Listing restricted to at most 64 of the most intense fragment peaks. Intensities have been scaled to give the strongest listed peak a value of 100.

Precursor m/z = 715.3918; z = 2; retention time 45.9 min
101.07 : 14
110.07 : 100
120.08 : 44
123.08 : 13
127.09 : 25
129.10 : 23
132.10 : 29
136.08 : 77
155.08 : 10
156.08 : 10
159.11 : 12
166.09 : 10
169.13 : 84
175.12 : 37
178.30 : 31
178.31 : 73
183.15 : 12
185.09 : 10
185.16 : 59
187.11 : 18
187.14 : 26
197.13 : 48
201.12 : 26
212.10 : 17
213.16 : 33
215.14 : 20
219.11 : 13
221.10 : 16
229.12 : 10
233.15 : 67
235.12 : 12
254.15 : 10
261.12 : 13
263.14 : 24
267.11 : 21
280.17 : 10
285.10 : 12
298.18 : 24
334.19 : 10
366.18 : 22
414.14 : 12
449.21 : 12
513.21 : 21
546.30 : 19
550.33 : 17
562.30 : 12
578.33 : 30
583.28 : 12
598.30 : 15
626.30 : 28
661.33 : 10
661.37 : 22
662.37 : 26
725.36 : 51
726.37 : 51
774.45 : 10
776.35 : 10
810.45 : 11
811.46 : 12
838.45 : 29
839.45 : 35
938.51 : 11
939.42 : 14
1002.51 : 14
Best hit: VIVEHM(ox)IYPVTL
Reliability: 98%
Calculated monoisotopic mass: 1428.7687 Da; Matched intensity: 40%; Cleavages seen: 6 of 11; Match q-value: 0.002; From protein: RRM domain-containing protein (O3P69_020050, A0AAW0TKU6); Organism: Scylla paramamosain; Measured neutral mass: 1428.769 Da; Order not shown by the fragments: V1-I2, V3-H5, Y8-V10
Ion assignments: 110.07 = immonium H | 136.08 = immonium Y | 233.15 = y2 | 185.16 = a2 | 725.36 = b6 | 213.16 = b2 | 578.33 = b5 | 132.10 = y1 | 838.45 = b7 | 298.18 = int(PVT) | 661.37 = b6-CH4SO | 366.18 = int(VEH) | 513.21 = int(VEHM(ox)) | 215.14 = y2-H2O | 550.33 = a5 | 414.14 = int(EHM(ox)) | 810.45 = a7 | 280.17 = int(PVT-H2O) | 774.45 = b7-CH4SO

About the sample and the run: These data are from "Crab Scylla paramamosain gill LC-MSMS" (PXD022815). The sample analysed here came from Scylla paramamosain. Gill proteins extracted with 8 M urea and sonication, cleaned up, separated by SDS-PAGE in five fractions, in-gel trypsin digestion, fractions pooled; C18 nanoLC with 194 min gradient on Orbitrap Fusion Lumos, DDA HCD; MaxQuant LFQ. Digestion of the proteins employed trypsin. For these measurements the instrument was Orbitrap Fusion Lumos and fragmentation was done by HCD.